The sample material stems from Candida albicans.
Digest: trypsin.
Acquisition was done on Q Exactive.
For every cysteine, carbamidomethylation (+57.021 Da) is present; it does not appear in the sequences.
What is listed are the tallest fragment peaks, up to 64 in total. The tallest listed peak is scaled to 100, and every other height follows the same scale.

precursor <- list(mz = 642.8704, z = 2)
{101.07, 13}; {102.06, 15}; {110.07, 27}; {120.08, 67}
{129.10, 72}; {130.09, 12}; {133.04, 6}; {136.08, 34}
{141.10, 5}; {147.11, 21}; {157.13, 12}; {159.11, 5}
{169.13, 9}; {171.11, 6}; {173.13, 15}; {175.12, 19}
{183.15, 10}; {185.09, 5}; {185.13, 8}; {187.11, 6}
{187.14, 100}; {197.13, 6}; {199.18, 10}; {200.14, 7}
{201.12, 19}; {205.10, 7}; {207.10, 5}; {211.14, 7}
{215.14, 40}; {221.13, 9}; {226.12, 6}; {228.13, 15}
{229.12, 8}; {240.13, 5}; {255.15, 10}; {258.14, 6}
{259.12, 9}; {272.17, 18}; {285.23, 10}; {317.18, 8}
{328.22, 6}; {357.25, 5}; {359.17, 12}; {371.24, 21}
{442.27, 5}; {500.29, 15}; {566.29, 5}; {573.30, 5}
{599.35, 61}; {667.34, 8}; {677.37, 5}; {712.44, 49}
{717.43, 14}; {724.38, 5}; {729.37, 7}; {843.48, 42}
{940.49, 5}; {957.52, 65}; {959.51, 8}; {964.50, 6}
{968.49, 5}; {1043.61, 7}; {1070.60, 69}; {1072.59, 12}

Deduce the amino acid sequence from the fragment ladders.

The precursor at m/z 642.8704, charge 2+, has a neutral mass of 1283.726 Da.

y ladder as read from the C-terminus, with water plus a proton (19.018) as the base:
y1 175.12: +156.10 = R
y2 272.17: +97.05 = P
y3 371.24: +99.07 = V
y4 500.29: +129.05 = E
y5 599.35: +99.06 = V
y6 712.44: +113.09 = L/I
y7 843.48: +131.04 = M
y8 957.52: +114.04 = N
y9 1070.60: +113.08 = L/I
Going from the last y ion to the whole peptide (MH+): 214.13 = possibly L/I + T

b series | from N-terminus | start H+ (1.007):
b2 215.14: +214.13 = possibly L/I + T
b3 328.22: +113.08 = L/I
b4 442.27: +114.05 = N
b5 573.30: +131.03 = M

Putting the steps together: {214.13}LNMLVEVPR. This is not a full sequence. Mass does not tell L from I, so L stands for either.

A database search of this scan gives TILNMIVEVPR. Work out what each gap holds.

The gap of 214.13 is TI, calculated 214.132.
Total: 1283.727 Da calculated, 1283.726 Da from the precursor.

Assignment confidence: very high
Explained peaks: {"175.12": "y1", "272.17": "y2", "371.24": "y3", "500.29": "y4", "599.35": "y5", "712.44": "y6", "843.48": "y7", "957.52": "y8", "1070.60": "y9", "215.14": "b2", "328.22": "b3", "442.27": "b4", "573.30": "b5", "255.15": "y2-NH3", "940.49": "y8-NH3", "197.13": "b2-H2O", "187.14": "a2", "200.14": "int. LN-CO", "201.12": "int. VE-CO", "228.13": "int. LN", "229.12": "int. VE", "359.17": "int. LNM", "102.06": "Imm-E"}